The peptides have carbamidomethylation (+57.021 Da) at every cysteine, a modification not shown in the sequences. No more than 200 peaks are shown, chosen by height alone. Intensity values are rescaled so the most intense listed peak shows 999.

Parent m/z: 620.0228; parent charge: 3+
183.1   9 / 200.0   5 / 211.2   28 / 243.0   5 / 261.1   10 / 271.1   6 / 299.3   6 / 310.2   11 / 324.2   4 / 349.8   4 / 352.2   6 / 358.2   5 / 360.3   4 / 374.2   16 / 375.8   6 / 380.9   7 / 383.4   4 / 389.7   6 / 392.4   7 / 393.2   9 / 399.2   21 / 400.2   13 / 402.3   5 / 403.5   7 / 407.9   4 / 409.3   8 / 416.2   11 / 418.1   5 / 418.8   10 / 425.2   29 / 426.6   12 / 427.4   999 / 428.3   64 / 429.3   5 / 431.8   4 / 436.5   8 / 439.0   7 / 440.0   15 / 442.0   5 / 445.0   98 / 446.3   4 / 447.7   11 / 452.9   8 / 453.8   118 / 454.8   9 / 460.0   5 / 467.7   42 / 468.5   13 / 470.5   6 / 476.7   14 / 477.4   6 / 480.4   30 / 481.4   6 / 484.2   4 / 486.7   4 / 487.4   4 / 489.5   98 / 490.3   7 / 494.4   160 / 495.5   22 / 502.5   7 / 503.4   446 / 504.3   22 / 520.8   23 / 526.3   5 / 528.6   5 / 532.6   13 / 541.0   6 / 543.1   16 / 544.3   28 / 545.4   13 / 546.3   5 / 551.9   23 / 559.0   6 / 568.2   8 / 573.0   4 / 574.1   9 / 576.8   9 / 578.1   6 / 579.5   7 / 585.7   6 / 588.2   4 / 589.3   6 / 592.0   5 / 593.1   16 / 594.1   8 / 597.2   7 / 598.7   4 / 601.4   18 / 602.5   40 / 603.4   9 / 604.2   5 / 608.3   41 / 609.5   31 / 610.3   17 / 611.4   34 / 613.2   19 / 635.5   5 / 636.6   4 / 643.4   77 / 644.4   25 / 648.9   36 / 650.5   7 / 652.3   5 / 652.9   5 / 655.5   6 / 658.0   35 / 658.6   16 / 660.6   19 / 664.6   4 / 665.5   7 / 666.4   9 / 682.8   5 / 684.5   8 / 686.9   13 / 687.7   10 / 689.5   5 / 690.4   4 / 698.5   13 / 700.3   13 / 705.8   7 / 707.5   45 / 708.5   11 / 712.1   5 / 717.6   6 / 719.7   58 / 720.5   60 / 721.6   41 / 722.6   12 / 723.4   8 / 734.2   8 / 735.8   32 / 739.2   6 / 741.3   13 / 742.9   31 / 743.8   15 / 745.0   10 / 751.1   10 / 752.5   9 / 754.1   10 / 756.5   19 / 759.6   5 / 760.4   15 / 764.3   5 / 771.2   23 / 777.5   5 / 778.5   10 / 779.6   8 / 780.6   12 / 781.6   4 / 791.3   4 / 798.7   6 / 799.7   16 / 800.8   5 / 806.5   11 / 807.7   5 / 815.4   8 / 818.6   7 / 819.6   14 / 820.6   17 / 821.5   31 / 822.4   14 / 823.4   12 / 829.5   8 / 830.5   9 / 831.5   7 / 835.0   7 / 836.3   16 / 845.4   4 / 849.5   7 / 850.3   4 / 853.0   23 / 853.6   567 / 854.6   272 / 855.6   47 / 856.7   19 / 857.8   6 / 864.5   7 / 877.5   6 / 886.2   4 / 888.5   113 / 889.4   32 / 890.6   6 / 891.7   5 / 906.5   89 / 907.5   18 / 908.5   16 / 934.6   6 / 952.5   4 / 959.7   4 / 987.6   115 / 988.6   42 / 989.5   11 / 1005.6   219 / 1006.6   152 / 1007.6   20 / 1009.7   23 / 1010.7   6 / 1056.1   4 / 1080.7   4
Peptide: EAVAHAQAAGVPIVVAINK
Confidence: firm, 99%
Runners-up: -
Mods: none; Bond coverage: 7 of 18; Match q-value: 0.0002; From protein: Translation initiation factor IF-2, chloroplastic (CHLRE_07g341850v5, A0A2K3DKN2); Taxon: Chlamydomonas reinhardtii; Order not shown by the fragments: E1-A9, V15-A16, I17-K19
Fragment annotation:
544.3 y5
643.4 y6
853.6 y8
1009.7 y10
425.2 b9++
906.5 b10
453.8 b10++
1005.6 b11
503.4 b11++
551.9 b12++
608.3 b13++
658.0 b14++
742.9 b16++
888.5 b10-H2O
987.6 b11-H2O
494.4 b11-H2O++
427.4 y8++ or y4-H2O
545.4 y5 isotope
644.4 y6 isotope
854.6 y8 isotope
889.4 b10-H2O isotope
907.5 b10 isotope
988.6 b11-H2O isotope
1006.6 b11 isotope
1010.7 y10 isotope

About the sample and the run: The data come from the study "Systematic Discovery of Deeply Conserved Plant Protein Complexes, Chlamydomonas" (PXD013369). The sample was obtained from Chlamydomonas reinhardtii. Experimental condition: run type: fraction series; strain: UTEX 2337 (cell wall-less); material: whole cells; extract: nuclear extract (CelLytic PN kit); method: size exclusion fractionation (BioSep-SEC-s4000), Orbitrap Fusion; fraction: 27. The proteins were cleaved with trypsin. MS2 resolution: low (0.5 m/z tolerance).